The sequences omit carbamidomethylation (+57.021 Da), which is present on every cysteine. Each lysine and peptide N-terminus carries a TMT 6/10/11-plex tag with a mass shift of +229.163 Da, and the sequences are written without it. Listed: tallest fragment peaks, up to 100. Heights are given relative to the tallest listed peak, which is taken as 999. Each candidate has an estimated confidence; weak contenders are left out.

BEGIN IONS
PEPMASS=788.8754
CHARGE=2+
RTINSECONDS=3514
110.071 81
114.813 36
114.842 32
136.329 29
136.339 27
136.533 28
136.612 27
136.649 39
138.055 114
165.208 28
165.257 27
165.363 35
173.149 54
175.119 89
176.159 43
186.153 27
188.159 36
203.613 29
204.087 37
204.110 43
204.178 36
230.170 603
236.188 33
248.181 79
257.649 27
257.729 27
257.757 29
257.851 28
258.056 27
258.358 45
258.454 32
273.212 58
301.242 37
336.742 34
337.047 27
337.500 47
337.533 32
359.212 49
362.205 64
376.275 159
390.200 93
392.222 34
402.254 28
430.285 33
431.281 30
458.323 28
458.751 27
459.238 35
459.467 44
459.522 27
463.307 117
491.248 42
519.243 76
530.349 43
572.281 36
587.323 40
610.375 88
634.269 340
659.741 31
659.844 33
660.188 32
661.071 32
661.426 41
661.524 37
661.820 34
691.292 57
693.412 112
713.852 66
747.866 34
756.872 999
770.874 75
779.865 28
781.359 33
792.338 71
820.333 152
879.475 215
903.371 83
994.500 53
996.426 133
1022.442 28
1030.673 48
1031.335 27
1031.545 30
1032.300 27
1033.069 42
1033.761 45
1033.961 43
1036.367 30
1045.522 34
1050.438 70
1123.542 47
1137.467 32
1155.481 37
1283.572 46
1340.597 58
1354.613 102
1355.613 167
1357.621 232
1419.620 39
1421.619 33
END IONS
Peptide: CEDGEM[Oxidation]FSK
ID confidence: very strong
Formula: C60[13C]8H107N13[15N]2O23S2; Monoisotopic mass: 1575.7315 Da; Precursor mass error: +3.0 ppm; Matched intensity: 50%; Cleavages seen: 8 of 8; Neutral mass: 1575.736 Da
Fragment ions: 230.17 whole tag; 362.21 a1+; 376.28 y1+; 390.20 b1+; 463.31 y2+; 491.25 a2+; 519.24 b2+; 610.38 y3+; 634.27 b3+; 691.29 b4+; 693.41 y4-CH4SO+; 756.87 precursor-CH4SO++; 779.87 precursor-H2O++; 792.34 a5+; 820.33 b5+; 879.48 y6-CH4SO+; 903.37 b6-CH4SO+; 994.50 y7-CH4SO+; 1050.44 b7-CH4SO+; 1123.54 y8-CH4SO+; 1137.47 b8-CH4SO+

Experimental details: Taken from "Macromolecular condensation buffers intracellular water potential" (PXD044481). The origin of the sample is Mus musculus. Recorded for this sample: material: primary lung fibroblasts; tmt channels: control, hypoosmotic, hyperosmotic, low temperature, high temperature (duplicates) mixed in one run. Protease for the digest: trypsin. Acquisition: HCD on Q Exactive.